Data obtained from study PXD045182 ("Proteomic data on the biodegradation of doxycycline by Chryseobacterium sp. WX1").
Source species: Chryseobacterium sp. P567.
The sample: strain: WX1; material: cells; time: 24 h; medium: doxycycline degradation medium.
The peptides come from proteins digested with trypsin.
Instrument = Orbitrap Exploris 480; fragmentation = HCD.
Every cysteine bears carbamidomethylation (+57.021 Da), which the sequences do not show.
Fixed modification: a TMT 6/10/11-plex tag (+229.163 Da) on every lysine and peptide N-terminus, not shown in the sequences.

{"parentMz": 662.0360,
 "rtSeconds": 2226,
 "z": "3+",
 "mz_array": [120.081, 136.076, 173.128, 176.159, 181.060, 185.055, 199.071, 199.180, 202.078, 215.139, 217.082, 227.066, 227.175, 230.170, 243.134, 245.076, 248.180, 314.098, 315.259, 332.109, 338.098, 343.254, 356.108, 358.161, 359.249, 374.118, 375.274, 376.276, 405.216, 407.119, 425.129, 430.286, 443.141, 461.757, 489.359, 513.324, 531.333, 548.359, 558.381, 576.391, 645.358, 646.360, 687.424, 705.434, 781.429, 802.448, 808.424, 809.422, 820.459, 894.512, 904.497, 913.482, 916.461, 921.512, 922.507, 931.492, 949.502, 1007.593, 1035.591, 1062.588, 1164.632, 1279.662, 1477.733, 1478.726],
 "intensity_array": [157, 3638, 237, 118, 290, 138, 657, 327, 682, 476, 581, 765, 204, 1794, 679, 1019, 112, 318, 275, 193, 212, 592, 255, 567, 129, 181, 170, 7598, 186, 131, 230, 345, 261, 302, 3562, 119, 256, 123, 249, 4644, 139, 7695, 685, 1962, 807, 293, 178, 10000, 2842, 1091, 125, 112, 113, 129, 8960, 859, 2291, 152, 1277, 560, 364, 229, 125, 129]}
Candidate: ISTDYLIEDESLK (prob. 0.99)
Molecular formula: C83[13C]8H148N16[15N]2O30
Mass error: +2.2 ppm
Share of listed intensity explained: 95%
Measured neutral mass: 1983.086 Da
Peak annotations:
* 136.08 = imm Y
* 199.07 = int(TD-H2O)
* 199.18 = int(LI-CO)
* 215.14 = int(IE-CO)
* 217.08 = int(TD)
* 227.07 = int(ED-H2O)
* 227.18 = int(LI)
* 230.17 = tag ion
* 243.13 = int(IE)
* 245.08 = int(ED)
* 314.10 = int(DES-H2O)
* 315.26 = a1
* 332.11 = int(DES)
* 343.25 = b1
* 356.11 = int(EDE-H2O)
* 358.16 = int(IED)
* 359.25 = y1-NH3
* 374.12 = int(EDE)
* 376.28 = y1
* 430.29 = b2
* 489.36 = y2
* 513.32 = b3-H2O
* 531.33 = b3
* 558.38 = y3-H2O
* 576.39 = y3
* 646.36 = b4
* 687.42 = y4-H2O
* 705.43 = y4
* 781.43 = a5
* 802.45 = y5-H2O
* 809.42 = b5
* 820.46 = y5
* 894.51 = a6
* 904.50 = b6-H2O
* 922.51 = b6
* 931.49 = y6-H2O
* 949.50 = y6
* 1007.59 = a7
* 1035.59 = b7
* 1062.59 = y7
* 1164.63 = b8
* 1279.66 = b9
* 1477.73 = b11-H2O
* 1478.73 = b11-H2O isotope